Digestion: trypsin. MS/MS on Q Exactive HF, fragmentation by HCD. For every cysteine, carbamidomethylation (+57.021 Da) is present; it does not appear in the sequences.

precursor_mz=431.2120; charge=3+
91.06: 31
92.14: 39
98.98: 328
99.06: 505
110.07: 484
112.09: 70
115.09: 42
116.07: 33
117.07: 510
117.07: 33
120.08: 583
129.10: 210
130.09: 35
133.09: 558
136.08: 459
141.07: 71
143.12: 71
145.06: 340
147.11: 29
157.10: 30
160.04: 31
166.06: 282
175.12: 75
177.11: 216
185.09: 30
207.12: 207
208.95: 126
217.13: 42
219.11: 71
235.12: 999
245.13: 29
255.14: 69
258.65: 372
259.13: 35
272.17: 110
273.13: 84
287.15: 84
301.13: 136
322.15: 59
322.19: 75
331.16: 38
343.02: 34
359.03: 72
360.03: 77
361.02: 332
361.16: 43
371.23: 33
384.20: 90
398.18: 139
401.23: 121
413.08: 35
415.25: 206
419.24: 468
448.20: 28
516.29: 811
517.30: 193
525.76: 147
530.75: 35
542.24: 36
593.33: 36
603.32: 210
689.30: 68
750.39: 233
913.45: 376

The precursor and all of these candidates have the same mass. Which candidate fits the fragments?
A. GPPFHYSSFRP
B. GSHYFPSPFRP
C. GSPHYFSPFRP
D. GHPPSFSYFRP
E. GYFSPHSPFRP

C, peptide GSPHYFSPFRP. Matching the b and y ions to the spectrum gives 3 for A, 8 for B, 12 for C, 3 for D and 7 for E.

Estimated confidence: almost certain
Fragment ions: 116.07 = y1, 272.17 = y2, 419.24 = y3, 516.29 = y4, 258.65 = y4^2+, 603.32 = y5, 750.39 = y6, 913.45 = y7, 525.76 = y8^2+, 145.06 = b2, 542.24 = b5, 689.30 = b6, 255.14 = y2-NH3, 401.23 = y3-H2O, 361.16 = b4-H2O, 117.07 = a2, 157.10 = internal SP-CO, 185.09 = internal SP, 207.12 = internal PH-CO, 217.13 = internal PF-CO, 235.12 = internal PH, 245.13 = internal PF, 273.13 = internal HY-CO, 301.13 = internal HY, 322.15 = internal SPH, 398.18 = internal PHY, 448.20 = internal HYF, 110.07 = imm(H), 112.09 = imm(R-NH3), 120.08 = imm(F), 136.08 = imm(Y)